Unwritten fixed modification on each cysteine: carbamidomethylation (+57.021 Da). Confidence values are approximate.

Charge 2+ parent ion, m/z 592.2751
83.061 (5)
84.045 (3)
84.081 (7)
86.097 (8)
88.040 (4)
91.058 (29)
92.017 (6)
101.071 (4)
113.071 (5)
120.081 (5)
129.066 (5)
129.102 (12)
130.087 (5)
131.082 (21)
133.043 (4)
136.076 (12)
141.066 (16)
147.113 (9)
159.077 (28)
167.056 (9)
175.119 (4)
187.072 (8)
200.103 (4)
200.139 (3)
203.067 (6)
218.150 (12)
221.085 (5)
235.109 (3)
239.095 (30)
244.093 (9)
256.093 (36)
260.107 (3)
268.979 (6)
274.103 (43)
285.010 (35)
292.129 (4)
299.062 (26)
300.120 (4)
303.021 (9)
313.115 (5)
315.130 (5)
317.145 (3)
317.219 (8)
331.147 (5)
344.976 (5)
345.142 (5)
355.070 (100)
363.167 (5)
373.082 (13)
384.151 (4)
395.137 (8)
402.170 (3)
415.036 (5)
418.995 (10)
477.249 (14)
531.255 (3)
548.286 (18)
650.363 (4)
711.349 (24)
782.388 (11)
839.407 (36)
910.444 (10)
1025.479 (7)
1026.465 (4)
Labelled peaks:
y1 +K 147.113
y2 +A 218.150
y3 +V 317.219
y4 +C 477.249
y5 +A 548.286
y6 +Y 711.349
y7 +A 782.388
y8 +G 839.407
y9 +A 910.444
y10 +D 1025.479
b2 +AS 159.077
b3 +D 274.103
b4 +A 345.142
y1-H2O 129.102
y1-NH3 130.087
y2-H2O 200.139
y5-NH3 531.255
b2-H2O 141.066
b3-H2O 256.093
b5-H2O 384.151
a2 131.082
a4 317.145
int AG-CO 101.071
int AG 129.066
int DA 187.072
int AGA 200.103
int SD 203.067
int AY 235.109
int DAG 244.093
int CV 260.107
int GAY 292.129
int DAGA 315.130
int AGAY 363.167
int YAC 395.137
imm. K-NH3 84.081
imm. D 88.040
imm. C(cam) 133.043
imm. Y 136.076
Putative peptide: ASDAGAYACVAK
Estimated probability: 99%
Runners-up: n/a
PTMs: only the fixed ones
Bonds covered: 10 of 11
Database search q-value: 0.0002
Precursor neutral mass: 1182.536 Da
Order not shown by the fragments: A1-S2

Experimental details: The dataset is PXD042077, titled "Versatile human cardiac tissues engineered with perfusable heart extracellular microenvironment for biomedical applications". Material from Sus scrofa domesticus was analysed. The sample: material: decellularized heart extracellular matrix hydrogel. Digestion enzyme: trypsin. Fragmentation: HCD; instrument: Q Exactive HF.